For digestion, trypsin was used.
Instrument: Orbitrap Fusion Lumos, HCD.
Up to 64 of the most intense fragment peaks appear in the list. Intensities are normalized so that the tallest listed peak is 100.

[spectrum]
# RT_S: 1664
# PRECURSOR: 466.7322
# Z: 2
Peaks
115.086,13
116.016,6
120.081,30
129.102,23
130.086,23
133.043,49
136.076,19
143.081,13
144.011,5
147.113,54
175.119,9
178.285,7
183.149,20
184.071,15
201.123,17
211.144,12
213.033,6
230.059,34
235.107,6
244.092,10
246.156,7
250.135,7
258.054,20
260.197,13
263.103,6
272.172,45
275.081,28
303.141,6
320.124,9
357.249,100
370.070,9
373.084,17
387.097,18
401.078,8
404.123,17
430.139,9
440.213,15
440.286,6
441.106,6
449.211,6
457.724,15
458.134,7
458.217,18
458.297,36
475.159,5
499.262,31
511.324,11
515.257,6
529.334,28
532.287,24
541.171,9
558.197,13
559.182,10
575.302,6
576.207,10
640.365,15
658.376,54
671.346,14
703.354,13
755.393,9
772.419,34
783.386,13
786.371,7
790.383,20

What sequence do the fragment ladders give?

From precursor m/z 466.7322 and charge 2+, the neutral mass comes to 931.450 Da.

y ions in order from the C-terminus, measured from water plus a proton (19.018):
y1 147.113: +128.095 = K
y2 260.197: +113.084 = L/I
y3 357.249: +97.052 = P
y4 458.297: +101.048 = T
y5 529.334: +71.037 = A
y6 658.376: +129.042 = E
y7 772.419: +114.043 = N
Delta mass, final y ion to intact peptide (MH+): 160.04 = C(+57.02)

Start at 1.007 (a proton) and follow the b series from the N-terminus:
b2 275.081: +274.074 = a gap that could be C(+57.02) + N
b3 404.123: +129.042 = E
b4 475.159: +71.036 = A
b5 576.207: +101.048 = T
The gap from the last b ion to the whole peptide (MH+, less water) is 338.24, which corresponds to an open gap

The matching peptide is C[Carbamidomethyl]NEATPIK; 931.443 Da is its calculated mass. Telling L from I takes more than these masses.

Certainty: 90%
Peak identities:
| m/z | ion |
|---|---|
| 129.102 | y(1)-H2O |
| 130.086 | y(1)-NH3 |
| 133.043 | a(1) |
| 147.113 | y(1) |
| 183.149 | int. PI-CO |
| 211.144 | int. PI |
| 244.092 | int. NE |
| 258.054 | b(2)-NH3 |
| 260.197 | y(2) |
| 275.081 | b(2) |
| 357.249 | y(3) |
| 387.097 | b(3)-NH3 |
| 404.123 | b(3) |
| 440.286 | y(4)-H2O |
| 457.724 | prec-H2O++ |
| 458.134 | b(4)-NH3 |
| 458.217 | prec-NH3++ |
| 458.297 | y(4) |
| 475.159 | b(4) |
| 511.324 | y(5)-H2O |
| 529.334 | y(5) |
| 558.197 | b(5)-H2O |
| 559.182 | b(5)-NH3 |
| 576.207 | b(5) |
| 640.365 | y(6)-H2O |
| 658.376 | y(6) |
| 755.393 | y(7)-NH3 |
| 772.419 | y(7) |